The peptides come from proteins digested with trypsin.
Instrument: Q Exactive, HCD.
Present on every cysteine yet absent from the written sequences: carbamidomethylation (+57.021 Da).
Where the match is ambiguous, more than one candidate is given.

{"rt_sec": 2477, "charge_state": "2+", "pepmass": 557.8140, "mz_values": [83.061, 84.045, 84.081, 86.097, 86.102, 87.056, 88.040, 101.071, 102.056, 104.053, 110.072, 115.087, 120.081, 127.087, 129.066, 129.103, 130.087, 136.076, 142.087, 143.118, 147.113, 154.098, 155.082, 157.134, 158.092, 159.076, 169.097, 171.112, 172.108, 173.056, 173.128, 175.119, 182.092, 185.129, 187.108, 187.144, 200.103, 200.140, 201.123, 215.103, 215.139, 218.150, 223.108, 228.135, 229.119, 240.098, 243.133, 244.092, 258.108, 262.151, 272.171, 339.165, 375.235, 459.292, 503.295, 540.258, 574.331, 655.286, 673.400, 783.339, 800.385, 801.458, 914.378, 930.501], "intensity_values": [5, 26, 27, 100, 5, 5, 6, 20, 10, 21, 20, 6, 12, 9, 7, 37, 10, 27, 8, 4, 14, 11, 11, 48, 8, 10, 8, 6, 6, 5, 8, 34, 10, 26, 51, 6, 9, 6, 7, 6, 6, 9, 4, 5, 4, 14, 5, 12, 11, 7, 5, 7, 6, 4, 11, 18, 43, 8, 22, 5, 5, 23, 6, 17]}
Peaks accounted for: y1 at 175.119, y2 at 262.151, y3 at 375.235, y4 at 503.295, y5 at 574.331, y6 at 673.400, y7 at 801.458, y8 at 930.501, b2 at 185.129, y1-NH3 at 158.092, a2 at 157.134, E-H2O immonium at 84.045, L/I immonium at 86.097, Q immonium at 101.071, E immonium at 102.056
Rank 1: ALEQVAQLSR
Reliability: very high
Calculated monoisotopic mass: 1113.6142 Da | Precursor mass error: -0.7 ppm | Cleavages seen: 8 of 9 | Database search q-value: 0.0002 | Neutral mass: 1113.613 Da